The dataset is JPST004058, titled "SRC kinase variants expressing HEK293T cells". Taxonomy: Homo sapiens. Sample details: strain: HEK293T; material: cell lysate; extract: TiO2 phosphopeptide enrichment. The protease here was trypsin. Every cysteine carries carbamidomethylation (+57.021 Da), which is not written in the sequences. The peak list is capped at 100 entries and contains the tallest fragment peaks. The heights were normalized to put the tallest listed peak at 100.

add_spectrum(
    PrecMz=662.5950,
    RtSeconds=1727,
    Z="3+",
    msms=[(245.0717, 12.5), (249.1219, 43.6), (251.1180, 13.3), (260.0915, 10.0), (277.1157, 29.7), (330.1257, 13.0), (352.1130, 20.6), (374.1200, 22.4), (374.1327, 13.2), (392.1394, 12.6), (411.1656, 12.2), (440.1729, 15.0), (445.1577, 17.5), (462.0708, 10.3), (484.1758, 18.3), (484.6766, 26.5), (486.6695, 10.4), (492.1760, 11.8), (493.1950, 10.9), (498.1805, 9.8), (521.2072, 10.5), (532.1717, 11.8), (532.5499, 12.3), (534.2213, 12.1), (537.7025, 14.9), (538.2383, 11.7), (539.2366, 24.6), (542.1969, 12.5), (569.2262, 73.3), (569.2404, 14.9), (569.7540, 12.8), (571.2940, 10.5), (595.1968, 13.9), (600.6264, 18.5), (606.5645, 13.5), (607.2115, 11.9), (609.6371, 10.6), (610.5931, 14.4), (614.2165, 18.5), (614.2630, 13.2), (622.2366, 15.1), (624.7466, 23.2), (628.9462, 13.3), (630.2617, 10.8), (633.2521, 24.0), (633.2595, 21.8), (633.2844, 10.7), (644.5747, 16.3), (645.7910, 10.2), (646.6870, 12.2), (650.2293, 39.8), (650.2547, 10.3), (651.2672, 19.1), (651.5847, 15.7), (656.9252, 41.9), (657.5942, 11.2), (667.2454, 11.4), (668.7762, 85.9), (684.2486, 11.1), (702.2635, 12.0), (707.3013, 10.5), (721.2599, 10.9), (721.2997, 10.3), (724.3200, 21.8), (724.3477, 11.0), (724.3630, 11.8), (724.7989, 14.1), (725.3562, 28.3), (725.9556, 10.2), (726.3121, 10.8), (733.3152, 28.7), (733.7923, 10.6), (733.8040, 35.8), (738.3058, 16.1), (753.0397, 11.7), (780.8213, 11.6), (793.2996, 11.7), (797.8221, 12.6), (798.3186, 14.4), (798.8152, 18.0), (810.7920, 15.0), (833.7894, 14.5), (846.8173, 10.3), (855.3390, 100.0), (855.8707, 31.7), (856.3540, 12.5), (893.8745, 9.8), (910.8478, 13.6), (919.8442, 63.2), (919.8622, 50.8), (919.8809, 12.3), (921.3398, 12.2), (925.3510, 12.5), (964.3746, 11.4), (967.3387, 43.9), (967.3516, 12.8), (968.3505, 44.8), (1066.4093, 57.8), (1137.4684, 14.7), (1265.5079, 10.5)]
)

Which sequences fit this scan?
FEDEEAQAVY[Phospho]WHSSAH (prob. 0.99)

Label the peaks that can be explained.
m/z 249.1219: a2
m/z 277.1157: b2
m/z 374.1200: int(EDE)
m/z 374.1327: b3-H2O
m/z 392.1394: b3
m/z 445.1577: int(DEEA)
m/z 484.1758: y7++
m/z 538.2383: y5
m/z 542.1969: int(QAVY[Phospho])
m/z 569.2262: y9++
m/z 622.2366: a5
m/z 624.7466: y10-NH3++
m/z 633.2595: y10++
m/z 650.2293: b5
m/z 656.9252: precursor-NH3+++
m/z 668.7762: y11++
m/z 721.2599: b6
m/z 724.3200: y6
m/z 724.7989: y12-NH3++
m/z 793.2996: b12++
m/z 797.8221: y13++
m/z 798.3186: y13++ iso1
m/z 798.8152: y13++ iso2
m/z 846.8173: y14-NH3++
m/z 855.3390: y14++
m/z 910.8478: y15-H2O++
m/z 919.8622: y15++
m/z 967.3516: y7
m/z 1066.4093: y8
m/z 1137.4684: y9
m/z 1265.5079: y10

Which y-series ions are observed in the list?
y5, y6, y7, y8, y9, y10, y11, y13, y14 and y15.